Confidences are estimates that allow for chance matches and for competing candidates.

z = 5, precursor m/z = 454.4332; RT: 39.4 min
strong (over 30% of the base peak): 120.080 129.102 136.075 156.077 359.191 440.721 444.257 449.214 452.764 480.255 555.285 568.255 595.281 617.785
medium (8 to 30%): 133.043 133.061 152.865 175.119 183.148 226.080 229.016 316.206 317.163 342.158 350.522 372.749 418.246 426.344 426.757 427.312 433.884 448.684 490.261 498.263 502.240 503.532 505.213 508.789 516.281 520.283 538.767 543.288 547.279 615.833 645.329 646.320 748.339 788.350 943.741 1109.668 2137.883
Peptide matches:
- KRNFILDQC(cam)NVYNSGQRR - 90%
PTMs: carbamidomethylation on C9; Molecular formula: C95H154N34O29S; Precursor mass error: -2.0 ppm; Matched intensity: 30%; Bond coverage: 6 of 17; Protein match: Heterogeneous nuclear ribonucleoprotein U-like protein 2 (HNRNPUL2, Q1KMD3); Residues: 530-547; Organism: Homo sapiens; Residues the ladder does not order: K1-D7, Q8-C9, N13-R17
Peaks accounted for: {"175.119": "y(1)", "359.191": "y(6)++", "440.721": "y(7)++", "490.261": "y(8)++", "547.279": "y(9)++", "444.257": "b(7)++", "645.329": "b(10)++", "538.767": "y(9)-NH3++", "120.080": "immonium F", "133.043": "immonium C(cam)", "136.075": "immonium Y"}

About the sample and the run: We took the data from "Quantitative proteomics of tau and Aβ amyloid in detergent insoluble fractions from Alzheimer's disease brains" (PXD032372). The biological source of the sample is Homo sapiens. For digestion, Lys-N was used. Fragmentation was carried out by HCD, with Orbitrap Eclipse as the instrument.